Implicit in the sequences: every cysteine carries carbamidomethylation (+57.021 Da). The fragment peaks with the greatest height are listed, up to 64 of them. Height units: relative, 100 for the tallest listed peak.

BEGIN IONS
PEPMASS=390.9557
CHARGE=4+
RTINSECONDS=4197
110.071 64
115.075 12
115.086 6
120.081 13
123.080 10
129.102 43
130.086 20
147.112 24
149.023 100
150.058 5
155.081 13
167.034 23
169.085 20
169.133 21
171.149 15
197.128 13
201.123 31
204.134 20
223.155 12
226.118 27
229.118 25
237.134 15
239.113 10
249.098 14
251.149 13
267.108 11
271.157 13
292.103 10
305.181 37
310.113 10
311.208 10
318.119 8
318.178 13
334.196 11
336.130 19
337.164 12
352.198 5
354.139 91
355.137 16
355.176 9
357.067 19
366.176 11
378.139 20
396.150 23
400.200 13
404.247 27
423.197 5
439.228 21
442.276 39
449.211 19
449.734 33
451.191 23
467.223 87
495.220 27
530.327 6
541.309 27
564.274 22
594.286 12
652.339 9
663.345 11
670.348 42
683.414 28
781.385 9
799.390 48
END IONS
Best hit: DTHIPVVEEHVTGK
How sure: 0.99
Alternative assignments: none found
Elemental formula: C68H109N19O23; Error: -0.4 ppm; Share of listed intensity explained: 67%; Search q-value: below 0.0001; Source protein: Microtubule-associated protein (EGK_04746, G7N8T0); Location: 393-406; Species: Macaca mulatta; Neutral mass: 1559.794 Da
What each peak is:
b3	354.139
b4	467.223
imm(H)	110.071
y7	799.390
y1-H2O	129.102
y6	670.348
y3	305.181
y8 2+	449.734
internal VT	201.123
y5	541.309
internal VEEH	495.220
y4	404.247
internal VE	229.118
y1	147.112
internal EEH	396.150
b5	564.274
a4	439.228
internal PV-CO	169.133
y2	204.134
y1-NH3	130.086
internal EEH-H2O	378.139
b4-H2O	449.211
b3-H2O	336.130
internal HV	237.134
internal EH-H2O	249.098
y7 2+	400.200
internal HI	251.149
internal PV	197.128
y5 2+	271.157
internal HI-CO	223.155
internal EHV	366.176
internal EH	267.108
b6	663.345
internal TH	239.113
y7-H2O	781.385
y6-H2O	652.339
internal THI	352.198

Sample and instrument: Species listed for the study: Macaca mulatta and Rattus norvegicus. Sample conditions: material: dorsolateral prefrontal cortex; time: 7 years of age; age group: young; extract: heat-stable fraction, total lysate (unenriched). Protease used: trypsin. The experiment used Q Exactive as its mass spectrometer.